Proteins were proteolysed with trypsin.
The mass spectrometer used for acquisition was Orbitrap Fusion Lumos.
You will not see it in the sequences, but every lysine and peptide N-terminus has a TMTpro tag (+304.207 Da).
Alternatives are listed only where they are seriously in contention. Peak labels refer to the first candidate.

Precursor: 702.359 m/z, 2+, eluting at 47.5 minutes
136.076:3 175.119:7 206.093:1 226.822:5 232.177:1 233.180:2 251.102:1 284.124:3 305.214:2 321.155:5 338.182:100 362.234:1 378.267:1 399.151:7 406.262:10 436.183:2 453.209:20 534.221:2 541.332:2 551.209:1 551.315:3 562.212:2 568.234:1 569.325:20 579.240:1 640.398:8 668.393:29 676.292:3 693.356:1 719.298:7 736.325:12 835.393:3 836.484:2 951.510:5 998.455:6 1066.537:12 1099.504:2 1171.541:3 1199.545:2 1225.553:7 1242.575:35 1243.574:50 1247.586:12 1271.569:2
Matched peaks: y2 at 338.182 | b3 at 668.393 | b2 at 569.325 | y3 at 453.209 | b7 at 1066.537 | y6 at 736.325 | b1 at 406.262 | a3 at 640.398 | y1 at 175.119 | int(PADD) at 399.151 | y6-17 at 719.298 | y8 at 998.455 | y2-17 at 321.155 | b6 at 951.510 | y7 at 835.393 | Imm-Y at 136.076 | int(PAD) at 284.124 | b2-18 at 551.315 | a2 at 541.332 | intact tag at 305.214 | int(PADDY) at 562.212 | y3-17 at 436.183 | b5 at 836.484 | y4-17 at 551.209 | precursor-18^2+ at 693.356 | a1 at 378.267 | y4 at 568.234
Proposed peptides:
  TYVPADDYR: firm
PTMs: only the fixed ones | Formula: C57[13C]7H95N13[15N]2O20 | Theoretical neutral mass: 1402.7053 Da | Neutral mass: 1402.703 Da | Residues the ladder does not order: P4-A5